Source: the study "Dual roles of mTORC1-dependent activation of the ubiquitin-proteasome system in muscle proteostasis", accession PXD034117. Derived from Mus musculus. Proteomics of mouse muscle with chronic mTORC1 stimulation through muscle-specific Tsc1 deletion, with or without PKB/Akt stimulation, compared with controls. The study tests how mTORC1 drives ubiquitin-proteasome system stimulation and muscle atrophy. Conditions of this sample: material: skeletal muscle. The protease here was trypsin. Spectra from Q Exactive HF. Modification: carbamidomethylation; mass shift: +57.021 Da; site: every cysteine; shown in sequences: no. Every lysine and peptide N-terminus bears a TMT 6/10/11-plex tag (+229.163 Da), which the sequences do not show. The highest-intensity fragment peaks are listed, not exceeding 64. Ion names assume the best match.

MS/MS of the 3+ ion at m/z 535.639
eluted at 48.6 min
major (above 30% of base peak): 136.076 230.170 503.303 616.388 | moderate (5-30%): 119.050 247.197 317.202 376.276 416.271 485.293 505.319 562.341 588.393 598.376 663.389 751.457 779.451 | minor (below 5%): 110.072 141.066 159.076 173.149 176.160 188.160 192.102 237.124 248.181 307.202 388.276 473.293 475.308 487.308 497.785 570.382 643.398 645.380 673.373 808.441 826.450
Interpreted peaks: 376.276 y1, 505.319 y2, 562.341 y3, 663.389 y4, 826.450 y5, 317.202 b1, 416.271 b2, 503.303 b3, 616.388 b4, 779.451 b5, 487.308 y2-H2O, 645.380 y4-H2O, 808.441 y5-H2O, 485.293 b3-H2O, 598.376 b4-H2O, 388.276 a2, 475.308 a3, 588.393 a4, 751.457 a5, 141.066 int. TG-H2O, 159.076 int. TG, 136.076 imm. Y, 230.170 cleaved tag
Peptide call: SVSLYYTGEK - confident, 99%
Elemental formula: C68[13C]8H119N13[15N]2O22
Theoretical neutral mass: 1603.8863 Da
Explained intensity: 89%
Cleavages seen: 9 of 9
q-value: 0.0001
Protein match: Nucleolin (Ncl, P09405)
Organism: Mus musculus